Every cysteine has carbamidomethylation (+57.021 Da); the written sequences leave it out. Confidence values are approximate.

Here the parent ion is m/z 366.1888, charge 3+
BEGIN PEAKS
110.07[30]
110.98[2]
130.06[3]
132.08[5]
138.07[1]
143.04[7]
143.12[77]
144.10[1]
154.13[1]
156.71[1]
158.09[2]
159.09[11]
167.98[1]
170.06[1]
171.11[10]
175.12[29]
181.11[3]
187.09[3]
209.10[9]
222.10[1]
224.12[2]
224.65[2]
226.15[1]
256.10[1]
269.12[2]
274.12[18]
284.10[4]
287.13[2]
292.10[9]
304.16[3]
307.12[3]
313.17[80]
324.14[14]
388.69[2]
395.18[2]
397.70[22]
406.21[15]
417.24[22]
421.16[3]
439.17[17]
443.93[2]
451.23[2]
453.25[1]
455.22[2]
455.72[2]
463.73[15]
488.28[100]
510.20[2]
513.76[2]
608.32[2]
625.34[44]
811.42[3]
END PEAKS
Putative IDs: {"AVDWHALER": 0.99}
Modifications: none
Calculated mass: 1095.5461 Da
Error: -1.4 ppm
Intensity explained: 87%
Cleavages seen: 7 of 8
From protein: A-kinase-interacting protein 1 (AKIP1, Q9NQ31)
Measured neutral mass: 1095.545 Da
Annotation:
BEGIN PEAKS
110.07[30] imm. H
110.98[2] n/a
130.06[3] n/a
132.08[5] n/a
138.07[1] n/a
143.04[7] n/a
143.12[77] a2
144.10[1] n/a
154.13[1] n/a
156.71[1] n/a
158.09[2] y1-NH3
159.09[11] imm. W
167.98[1] n/a
170.06[1] n/a
171.11[10] b2
175.12[29] y1
181.11[3] int(HA-CO)
187.09[3] n/a
209.10[9] int(HA)
222.10[1] n/a
224.12[2] n/a
224.65[2] n/a
226.15[1] n/a
256.10[1] n/a
269.12[2] n/a
274.12[18] n/a
284.10[4] n/a
287.13[2] y2-NH3
292.10[9] n/a
304.16[3] y2
307.12[3] n/a
313.17[80] y5^2
324.14[14] int(WH)
388.69[2] n/a
395.18[2] int(WHA)
397.70[22] y6-NH3^2
406.21[15] y6^2
417.24[22] y3
421.16[3] n/a
439.17[17] int(DWH)
443.93[2] n/a
451.23[2] int(HALE)
453.25[1] n/a
455.22[2] y7-NH3^2
455.72[2] y7-NH3^2+i
463.73[15] y7^2
488.28[100] y4
510.20[2] int(DWHA)
513.76[2] n/a
608.32[2] y5-NH3
625.34[44] y5
811.42[3] y6
END PEAKS

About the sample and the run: The material is from Homo sapiens. enzyme=trypsin. The experiment used HCD for fragmentation.